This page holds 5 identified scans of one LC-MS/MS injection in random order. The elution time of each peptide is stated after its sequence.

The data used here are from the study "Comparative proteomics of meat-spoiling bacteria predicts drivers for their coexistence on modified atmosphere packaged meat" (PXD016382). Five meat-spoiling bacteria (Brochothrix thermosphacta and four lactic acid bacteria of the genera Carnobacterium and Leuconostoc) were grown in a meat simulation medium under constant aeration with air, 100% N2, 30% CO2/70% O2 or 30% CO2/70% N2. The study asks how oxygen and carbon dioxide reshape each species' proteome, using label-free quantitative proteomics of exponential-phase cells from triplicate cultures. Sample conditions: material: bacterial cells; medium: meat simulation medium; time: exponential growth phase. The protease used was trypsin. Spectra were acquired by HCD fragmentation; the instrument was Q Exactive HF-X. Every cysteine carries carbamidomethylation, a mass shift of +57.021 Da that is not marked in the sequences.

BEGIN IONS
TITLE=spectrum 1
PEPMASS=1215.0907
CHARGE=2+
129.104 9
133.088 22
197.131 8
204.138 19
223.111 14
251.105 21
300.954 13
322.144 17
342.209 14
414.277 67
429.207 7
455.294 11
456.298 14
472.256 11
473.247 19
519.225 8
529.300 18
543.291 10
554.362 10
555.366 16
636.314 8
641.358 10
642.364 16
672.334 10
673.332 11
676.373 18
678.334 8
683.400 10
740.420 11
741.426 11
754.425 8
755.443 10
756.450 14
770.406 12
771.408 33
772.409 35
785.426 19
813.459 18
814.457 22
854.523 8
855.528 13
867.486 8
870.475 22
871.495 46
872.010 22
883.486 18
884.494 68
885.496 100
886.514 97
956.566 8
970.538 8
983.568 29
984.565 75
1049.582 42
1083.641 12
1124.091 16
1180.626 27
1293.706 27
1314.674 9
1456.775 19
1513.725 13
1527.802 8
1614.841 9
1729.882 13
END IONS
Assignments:
- y1-H2O, 129.10
- y2, 204.14
- a2, 223.11
- b2, 251.11
- b3, 322.14
- y4, 414.28
- PIFD internal, 473.25
- b5-H2O, 519.23
- y5, 529.30
- y6, 676.37
- y8, 886.51
- y9, 1049.58
- y10, 1180.63
- y11, 1293.71
- y12, 1456.78
- y13, 1527.80
- y14, 1614.84
- y15, 1729.88
Peptide candidates:
1. SYATNYDSAYLMYPIFDPIGK (99%)
RT: 64.1 min

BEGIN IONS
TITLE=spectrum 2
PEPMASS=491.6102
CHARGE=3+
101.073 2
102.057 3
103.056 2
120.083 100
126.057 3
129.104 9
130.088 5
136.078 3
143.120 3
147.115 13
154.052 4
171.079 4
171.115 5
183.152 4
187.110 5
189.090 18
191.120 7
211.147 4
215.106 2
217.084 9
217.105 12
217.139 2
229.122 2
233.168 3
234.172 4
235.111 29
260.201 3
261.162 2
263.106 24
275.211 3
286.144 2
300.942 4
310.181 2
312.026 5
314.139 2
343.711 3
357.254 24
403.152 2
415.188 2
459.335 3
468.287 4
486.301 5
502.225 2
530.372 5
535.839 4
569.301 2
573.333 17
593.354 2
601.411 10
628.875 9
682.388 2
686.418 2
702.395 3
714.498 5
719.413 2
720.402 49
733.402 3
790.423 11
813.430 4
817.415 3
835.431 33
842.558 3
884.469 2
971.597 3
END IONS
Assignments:
- imm(Q), 101.07
- imm(E), 102.06
- y1-H2O, 129.10
- y1-NH3, 130.09
- y1, 147.12
- a2, 189.09
- b2, 217.08
- y2, 275.21
- b4, 403.15
- y4, 459.34
- y9 2+, 486.30
- b5, 502.23
- y5, 530.37
- y10 2+, 535.84
- y11 2+, 593.35
- y6, 601.41
- y12 2+, 628.88
- y7, 714.50
- y8, 842.56
- y9, 971.60
Peptide candidates:
1. SEADVEQIAAALKK (99%)
Apparently also in the isolation window: FDFSEPIK, 2+, precursor 491.76. Ions: y2 260.20, b2 263.11, y3 357.25, y5 573.33, y6 720.40, y7 835.43
RT: 47.8 min

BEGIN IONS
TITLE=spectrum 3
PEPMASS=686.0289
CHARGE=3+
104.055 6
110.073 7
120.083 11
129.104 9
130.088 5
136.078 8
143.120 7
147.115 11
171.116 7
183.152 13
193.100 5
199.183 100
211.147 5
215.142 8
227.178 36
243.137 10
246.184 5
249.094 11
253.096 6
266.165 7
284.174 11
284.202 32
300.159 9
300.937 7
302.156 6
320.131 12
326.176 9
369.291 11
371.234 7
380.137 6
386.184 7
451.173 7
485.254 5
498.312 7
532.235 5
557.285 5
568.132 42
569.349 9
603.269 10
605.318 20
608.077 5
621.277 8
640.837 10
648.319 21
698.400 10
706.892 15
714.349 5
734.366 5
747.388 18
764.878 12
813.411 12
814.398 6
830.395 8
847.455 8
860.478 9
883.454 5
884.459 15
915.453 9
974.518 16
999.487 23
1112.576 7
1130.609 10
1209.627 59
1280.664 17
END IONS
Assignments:
- imm(M), 104.06
- imm(H), 110.07
- y1-H2O, 129.10
- y1-NH3, 130.09
- IG-CO internal, 143.12
- y1, 147.12
- IG internal, 171.12
- PI-CO internal, 183.15
- a2, 199.18
- PI internal, 211.15
- TI internal, 215.14
- b2, 227.18
- TM[Oxidation] internal, 249.09
- y2-H2O, 266.17
- y2, 284.17
- b3, 284.20
- IDA internal, 300.16
- GLM internal, 302.16
- TM[Oxidation]A internal, 320.13
- PID internal, 326.18
- MTM[Oxidation] internal, 380.14
- MTM[Oxidation]A internal, 451.17
- y4, 498.31
- y5, 569.35
- y11 2+, 605.32
- y12 2+, 640.84
- y6, 698.40
- y13 2+, 714.35
- y14 2+, 764.88
- y7, 813.41
- y15 2+, 830.40
- b8, 847.46
- y17-CH4SO 2+, 883.45
- y8, 884.46
- y17 2+, 915.45
- y9, 999.49
- y10, 1112.58
- y11, 1209.63
- y12, 1280.66
Peptide candidates:
1. IIGLMTM[Oxidation]APIDADEATIHK (98%)
RT: 51.5 min

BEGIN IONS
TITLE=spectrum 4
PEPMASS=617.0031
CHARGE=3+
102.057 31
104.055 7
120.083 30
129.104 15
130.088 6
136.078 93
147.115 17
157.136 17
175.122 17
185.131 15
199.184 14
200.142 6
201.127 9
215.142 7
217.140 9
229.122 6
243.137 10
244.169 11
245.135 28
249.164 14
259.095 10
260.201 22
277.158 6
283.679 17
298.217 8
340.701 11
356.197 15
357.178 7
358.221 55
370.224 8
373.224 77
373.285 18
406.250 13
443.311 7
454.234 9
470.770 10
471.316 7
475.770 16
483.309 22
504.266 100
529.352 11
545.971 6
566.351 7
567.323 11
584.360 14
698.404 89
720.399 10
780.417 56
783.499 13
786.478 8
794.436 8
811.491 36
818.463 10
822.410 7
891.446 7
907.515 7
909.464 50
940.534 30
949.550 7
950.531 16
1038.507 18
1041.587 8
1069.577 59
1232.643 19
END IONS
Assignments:
- imm(E), 102.06
- imm(M), 104.06
- b2-NH3 2+, 120.08
- imm(Y), 136.08
- y1, 175.12
- LT internal, 215.14
- IM-CO internal, 217.14
- LE internal, 243.14
- IM internal, 245.14
- YI-CO internal, 249.16
- EE internal, 259.10
- YI internal, 277.16
- b5-H2O 2+, 283.68
- b6-H2O 2+, 340.70
- y3-NH3, 356.20
- b3, 370.22
- y3, 373.22
- b7 2+, 406.25
- b8 2+, 470.77
- b4, 483.31
- y4, 504.27
- b5-H2O, 566.35
- b5, 584.36
- b6, 698.40
- y6, 780.42
- a7, 783.50
- b7, 811.49
- y7-H2O, 891.45
- y7, 909.46
- b8, 940.53
- y8, 1038.51
- a9, 1041.59
- b9, 1069.58
- b10, 1232.64
Peptide candidates:
1. RVNLTNLEEYIMPTR (99%)
RT: 56.2 min

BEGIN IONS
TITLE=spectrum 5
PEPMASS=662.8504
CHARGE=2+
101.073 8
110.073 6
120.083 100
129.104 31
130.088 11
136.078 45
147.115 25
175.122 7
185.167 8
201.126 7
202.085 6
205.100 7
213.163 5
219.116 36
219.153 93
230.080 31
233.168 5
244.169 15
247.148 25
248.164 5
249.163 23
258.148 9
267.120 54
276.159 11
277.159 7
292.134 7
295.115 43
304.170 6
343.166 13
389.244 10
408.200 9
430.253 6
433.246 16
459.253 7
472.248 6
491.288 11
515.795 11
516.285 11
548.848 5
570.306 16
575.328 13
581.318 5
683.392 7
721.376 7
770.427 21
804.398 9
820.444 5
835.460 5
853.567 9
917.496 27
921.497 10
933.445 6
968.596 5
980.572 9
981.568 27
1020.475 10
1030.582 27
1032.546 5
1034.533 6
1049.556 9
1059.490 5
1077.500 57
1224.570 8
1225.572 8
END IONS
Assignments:
- imm(Q), 101.07
- imm(H), 110.07
- imm(F), 120.08
- y1-H2O, 129.10
- y1-NH3, 130.09
- imm(Y), 136.08
- y1, 147.12
- SL internal, 201.13
- y2, 248.16
- a2, 267.12
- b2, 295.12
- b3, 408.20
- y4, 433.25
- y8 2+, 459.25
- y9 2+, 515.80
- y5, 570.31
- y10 2+, 581.32
- y6, 683.39
- y7, 770.43
- y8, 917.50
- y9, 1030.58
Peptide candidates:
1. YMLFSLHGQTK (99%)
Apparently also in the isolation window: VFGSENDWIEK, 2+, precursor 662.33. Ions: b2 247.15, y2 276.16, b3 304.17, y3 389.24, y4 575.33, y6 804.40, y7 933.45, y8 1020.48, y9 1077.50, y10 1224.57
RT: 46.8 min